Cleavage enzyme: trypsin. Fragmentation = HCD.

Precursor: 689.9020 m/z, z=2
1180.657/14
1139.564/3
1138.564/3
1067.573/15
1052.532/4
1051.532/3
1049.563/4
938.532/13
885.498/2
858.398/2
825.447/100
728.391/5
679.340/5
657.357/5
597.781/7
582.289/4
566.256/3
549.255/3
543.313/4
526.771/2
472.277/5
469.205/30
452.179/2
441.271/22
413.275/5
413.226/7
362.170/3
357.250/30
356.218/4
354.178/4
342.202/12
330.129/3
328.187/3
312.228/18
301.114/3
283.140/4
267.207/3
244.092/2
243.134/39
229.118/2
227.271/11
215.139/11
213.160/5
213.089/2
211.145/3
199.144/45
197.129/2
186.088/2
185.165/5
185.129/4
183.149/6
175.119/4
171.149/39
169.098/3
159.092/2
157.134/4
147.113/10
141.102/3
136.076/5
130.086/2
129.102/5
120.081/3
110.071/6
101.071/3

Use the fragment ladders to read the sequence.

The precursor ion at m/z 689.9020 carries charge 2+, so its neutral mass is 1377.789 Da.

From the C-terminus, the y series, with water plus one proton (19.018) as its origin:
y1 147.113: +128.095 = K
y3 357.250: +210.137 = a gap consistent with L/I + P
y4 472.277: +115.027 = D
y5 543.313: +71.036 = A
y6 657.357: +114.044 = N
y7 728.391: +71.034 = A
y8 825.447: +97.056 = P
y9 938.532: +113.085 = L/I
y10 1067.573: +129.041 = E
y11 1180.657: +113.084 = L/I
Last y ion to MH+: 198.14 = a mass that would fit V + V

b series, read from the N-terminus, beginning at a proton (1.007):
b2 199.144: +198.137 = a mass that would fit V + V
b3 312.228: +113.084 = L/I
b4 441.271: +129.043 = E

The steps fix [198.137]LELPANAD[210.137]K, where a mass stands for residues that they leave open. L is written for L/I.

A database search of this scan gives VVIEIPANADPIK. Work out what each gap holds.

- VV: calculated 198.137, observed 198.137
- PI: calculated 210.137, observed 210.137
Its calculated mass is 1377.787 Da, and the precursor gives 1377.789.

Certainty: confident
Ion assignments: {"129.10": "y1-H2O+", "130.09": "y1-NH3+", "141.10": "int(PA-CO)", "147.11": "y1+", "169.10": "int(PA)", "171.15": "a2+", "183.15": "int(IP-CO)", "185.17": "int(VI-CO)", "186.09": "int(AN)", "199.14": "b2+", "211.15": "int(IP)", "213.09": "int(DP)", "213.16": "int(VI)", "215.14": "int(IE-CO)", "243.13": "int(IE)", "283.14": "int(PAN)", "301.11": "int(NAD)", "312.23": "b3+", "342.20": "int(VIE)", "354.18": "int(PANA)", "356.22": "int(IEI)", "357.25": "y3+", "413.23": "y8++", "413.28": "a4+", "441.27": "b4+", "469.21": "int(PANAD)", "472.28": "y4+", "543.31": "y5+", "566.26": "int(PANADP)", "657.36": "y6+", "728.39": "y7+", "825.45": "y8+", "938.53": "y9+", "1049.56": "y10-H2O+", "1067.57": "y10+", "1180.66": "y11+"}